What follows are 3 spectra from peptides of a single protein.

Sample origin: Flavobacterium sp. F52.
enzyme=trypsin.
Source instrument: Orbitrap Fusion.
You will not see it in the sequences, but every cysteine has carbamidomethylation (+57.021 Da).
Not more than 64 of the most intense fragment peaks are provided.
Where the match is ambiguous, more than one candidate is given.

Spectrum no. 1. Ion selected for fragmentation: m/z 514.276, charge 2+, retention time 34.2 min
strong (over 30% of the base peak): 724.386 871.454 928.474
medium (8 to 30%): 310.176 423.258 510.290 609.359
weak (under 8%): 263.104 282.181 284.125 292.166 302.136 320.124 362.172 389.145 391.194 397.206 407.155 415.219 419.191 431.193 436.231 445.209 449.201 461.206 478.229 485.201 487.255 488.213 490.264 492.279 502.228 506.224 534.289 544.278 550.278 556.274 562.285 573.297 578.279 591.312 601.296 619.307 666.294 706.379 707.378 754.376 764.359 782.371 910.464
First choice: VGFDVSLYK
P(correct): 0.99
Other candidates: none found
What each peak is: y2 at 310.176, y3 at 423.258, y4 at 510.290, y5 at 609.359, y6 at 724.386, y7 at 871.454, y7(2+) at 436.231, y8 at 928.474, b4 at 419.191, y2-18 at 292.166, y4-18 at 492.279, y6-18 at 706.379, y8-18 at 910.464, a4 at 391.194, internal FD at 263.104, internal DVS-18 at 284.125, internal DVS at 302.136, internal GFD at 320.124, internal FDV at 362.172, internal DVSL at 415.219, internal FDVS at 449.201

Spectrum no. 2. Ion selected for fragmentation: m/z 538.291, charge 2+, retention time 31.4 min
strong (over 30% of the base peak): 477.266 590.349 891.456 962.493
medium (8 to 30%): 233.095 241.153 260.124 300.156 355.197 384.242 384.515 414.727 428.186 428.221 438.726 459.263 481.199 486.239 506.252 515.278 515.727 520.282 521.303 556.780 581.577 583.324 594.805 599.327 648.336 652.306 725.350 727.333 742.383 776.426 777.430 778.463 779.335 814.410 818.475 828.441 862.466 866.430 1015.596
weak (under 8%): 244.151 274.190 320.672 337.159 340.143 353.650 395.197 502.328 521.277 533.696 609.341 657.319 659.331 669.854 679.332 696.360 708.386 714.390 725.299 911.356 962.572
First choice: IADWLSATAK
P(correct): 0.99
Other candidates: none found
What each peak is: y5 at 477.266, y6 at 590.349, y7 at 776.426, y8 at 891.456, y9 at 962.493, b3 at 300.156, b4 at 486.239, internal SAT at 260.124

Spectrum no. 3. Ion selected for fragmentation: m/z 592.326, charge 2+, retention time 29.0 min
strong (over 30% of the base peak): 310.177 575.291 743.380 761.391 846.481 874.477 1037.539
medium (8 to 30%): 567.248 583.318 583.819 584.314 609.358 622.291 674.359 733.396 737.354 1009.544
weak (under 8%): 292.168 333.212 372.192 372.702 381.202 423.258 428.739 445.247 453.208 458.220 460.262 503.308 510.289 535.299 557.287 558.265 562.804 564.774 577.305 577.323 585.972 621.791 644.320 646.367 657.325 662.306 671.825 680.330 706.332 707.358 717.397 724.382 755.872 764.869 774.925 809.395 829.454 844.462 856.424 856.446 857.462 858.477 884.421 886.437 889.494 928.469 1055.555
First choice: RVGFDVSLYK
P(correct): 0.99
Other candidates: none found
What each peak is: y2 at 310.177, y3 at 423.258, y4 at 510.289, y5 at 609.358, y6 at 724.382, y8 at 928.469, b4 at 460.262, b5 at 575.291, b6 at 674.359, b7 at 761.391, b7(2+) at 381.202, b8 at 874.477, b9 at 1037.539, y6-17 at 707.358, y9-18 at 1009.544, b5-18 at 557.287, b5-17 at 558.265, b6-17 at 657.325, b7-18 at 743.380, b7-18(2+) at 372.192, b8-18(2+) at 428.739, a6 at 646.367, a7 at 733.396, a8 at 846.481, prec-18(2+) at 583.318, prec-17(2+) at 583.819

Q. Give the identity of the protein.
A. TonB-linked outer membrane protein, SusC/RagA family (SAMN02927916_3564, A0ABY0M307, Flavobacterium anhuiense).

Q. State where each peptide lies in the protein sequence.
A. IADWLSATAK (512-521), RVGFDVSLYK (758-767), VGFDVSLYK (759-767).

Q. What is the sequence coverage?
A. 20 of 1084 residues covered (2%).